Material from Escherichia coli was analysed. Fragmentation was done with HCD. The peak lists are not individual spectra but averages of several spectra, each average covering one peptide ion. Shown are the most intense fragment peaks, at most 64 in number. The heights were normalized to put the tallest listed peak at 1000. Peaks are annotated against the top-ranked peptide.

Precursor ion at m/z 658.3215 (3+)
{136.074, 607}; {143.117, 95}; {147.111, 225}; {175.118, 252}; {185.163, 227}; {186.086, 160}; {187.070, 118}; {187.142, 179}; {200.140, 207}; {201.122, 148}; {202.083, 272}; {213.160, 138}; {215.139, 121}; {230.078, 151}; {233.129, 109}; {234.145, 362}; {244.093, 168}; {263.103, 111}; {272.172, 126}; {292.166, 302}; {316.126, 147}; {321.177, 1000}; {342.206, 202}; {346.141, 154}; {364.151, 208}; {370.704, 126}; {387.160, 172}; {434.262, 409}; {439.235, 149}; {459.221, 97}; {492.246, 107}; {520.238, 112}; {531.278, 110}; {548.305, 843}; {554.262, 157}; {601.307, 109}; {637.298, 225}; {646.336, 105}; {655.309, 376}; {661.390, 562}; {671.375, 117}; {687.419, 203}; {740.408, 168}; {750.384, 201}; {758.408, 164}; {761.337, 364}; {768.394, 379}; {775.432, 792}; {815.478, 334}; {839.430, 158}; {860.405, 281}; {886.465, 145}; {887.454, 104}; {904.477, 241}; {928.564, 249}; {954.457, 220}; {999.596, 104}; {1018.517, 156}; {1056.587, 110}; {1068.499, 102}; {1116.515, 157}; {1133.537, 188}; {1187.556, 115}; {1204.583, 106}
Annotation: 147.111 = y(1); 234.145 = y(2); 321.177 = y(3); 434.262 = y(4); 548.305 = y(5); 661.390 = y(6); 775.432 = y(7); 904.477 = y(8); 292.166 = b(2); 439.235 = b(3); 554.262 = b(4); 655.309 = b(5); 768.394 = b(6); 839.430 = b(7); 954.457 = b(8); 531.278 = y(5)-NH3; 758.408 = y(7)-NH3; 886.465 = y(8)-H2O; 887.454 = y(8)-NH3; 1116.515 = y(10)-H2O; 1187.556 = y(11)-H2O; 637.298 = b(5)-H2O; 750.384 = b(6)-H2O; 740.408 = a(6); 187.070 = int AD; 187.142 = int TI-CO; 201.122 = int IS; 215.139 = int TI; 244.093 = int EN; 263.103 = int FD; 346.141 = int FDT-H2O; 364.151 = int FDT; 492.246 = int KFDT; 136.074 = imm. Y
Assignment: YKFDTIADN(+0.98)ENLNISSK
Confidence: strong
Monoisotopic mass: 1971.9426 Da | Share of listed intensity explained: 65% | Bonds covered: 15 of 16 | Protein match: Membrane protein insertase YidC (yidC, P25714) | Organism: Escherichia coli | Residues whose order the peaks leave open: Y1-K2